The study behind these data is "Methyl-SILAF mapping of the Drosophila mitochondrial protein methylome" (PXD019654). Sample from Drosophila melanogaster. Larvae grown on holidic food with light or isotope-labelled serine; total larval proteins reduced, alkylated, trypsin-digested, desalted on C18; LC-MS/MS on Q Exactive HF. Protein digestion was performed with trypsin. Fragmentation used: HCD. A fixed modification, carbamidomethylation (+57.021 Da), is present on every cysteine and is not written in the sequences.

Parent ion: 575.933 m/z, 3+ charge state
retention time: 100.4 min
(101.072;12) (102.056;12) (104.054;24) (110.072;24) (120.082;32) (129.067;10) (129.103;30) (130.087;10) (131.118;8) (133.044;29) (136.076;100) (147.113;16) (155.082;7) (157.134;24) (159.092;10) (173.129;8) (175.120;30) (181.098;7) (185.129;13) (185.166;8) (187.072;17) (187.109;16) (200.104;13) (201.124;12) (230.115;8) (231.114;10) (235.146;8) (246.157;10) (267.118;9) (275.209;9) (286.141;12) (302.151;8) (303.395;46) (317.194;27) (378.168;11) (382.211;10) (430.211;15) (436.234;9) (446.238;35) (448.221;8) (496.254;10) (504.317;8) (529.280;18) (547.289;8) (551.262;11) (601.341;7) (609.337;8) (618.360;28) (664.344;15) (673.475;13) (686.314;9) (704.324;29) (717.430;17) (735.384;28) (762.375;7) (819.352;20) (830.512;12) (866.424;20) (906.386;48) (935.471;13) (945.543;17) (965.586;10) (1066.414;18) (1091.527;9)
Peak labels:
| m/z | ion |
|---|---|
| 175.120 | y1 |
| 246.157 | y2 |
| 317.194 | y3 |
| 446.238 | y4 |
| 704.324 | y6 |
| 819.352 | y7 |
| 906.386 | y8 |
| 1066.414 | y9 |
| 129.067 | b2 |
| 200.104 | b3 |
| 448.221 | b5 |
| 547.289 | b6 |
| 686.314 | y6-H2O |
| 430.211 | b5-H2O |
| 529.280 | b6-H2O |
| 101.072 | a2 |
| 102.056 | immonium E |
| 120.082 | immonium F |
| 133.044 | immonium C(cam) |
Peptide matches:
1) AGAFTVLCSDEEEAAR: near certain, 99%
Chemical formula: C71H112N20O28S
Monoisotopic mass: 1724.7676 Da
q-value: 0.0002
Measured neutral mass: 1724.777 Da